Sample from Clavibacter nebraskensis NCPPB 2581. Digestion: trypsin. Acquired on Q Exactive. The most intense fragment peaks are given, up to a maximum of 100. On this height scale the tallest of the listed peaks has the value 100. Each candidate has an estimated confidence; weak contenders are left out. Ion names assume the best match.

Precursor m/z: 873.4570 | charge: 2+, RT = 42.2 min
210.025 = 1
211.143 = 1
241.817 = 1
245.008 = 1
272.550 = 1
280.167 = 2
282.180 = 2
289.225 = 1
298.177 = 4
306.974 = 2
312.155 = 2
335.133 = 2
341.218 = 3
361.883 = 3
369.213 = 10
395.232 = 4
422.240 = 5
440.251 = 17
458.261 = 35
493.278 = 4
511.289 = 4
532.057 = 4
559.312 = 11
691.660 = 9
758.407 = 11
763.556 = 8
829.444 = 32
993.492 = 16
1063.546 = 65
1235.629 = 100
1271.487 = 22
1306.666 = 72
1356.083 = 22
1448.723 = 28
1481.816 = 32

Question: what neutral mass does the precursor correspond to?
Neutral mass = 2 × (m/z − 1.00728) = 1744.899 Da.

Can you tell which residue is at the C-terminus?
K = lysine.

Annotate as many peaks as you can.
y4 at 458.261; y5 +T at 559.312; y7 +AQ at 758.407; y8 +A at 829.444; y10 +AY at 1063.546; y12 +TA at 1235.629; y13 +A at 1306.666; b3 +SPL at 298.177; b4 +A at 369.213; b5 +A at 440.251; b6 +A at 511.289; b3-H2O at 280.167; b5-H2O at 422.240; b6-H2O at 493.278; a4 at 341.218; internal PL at 211.143; internal PLA at 282.180; internal PVD at 312.155

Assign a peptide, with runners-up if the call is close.
SPLAAATAAYAAQTPVDK (confidence 99%)

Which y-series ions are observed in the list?
y4, y5, y7, y8, y10, y12 and y13.

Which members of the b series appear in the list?
b3, b4, b5 and b6.

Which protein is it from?
Conserved secreted protein (CMN_00466, A0AAI8ZGD3), residues 125 to 142.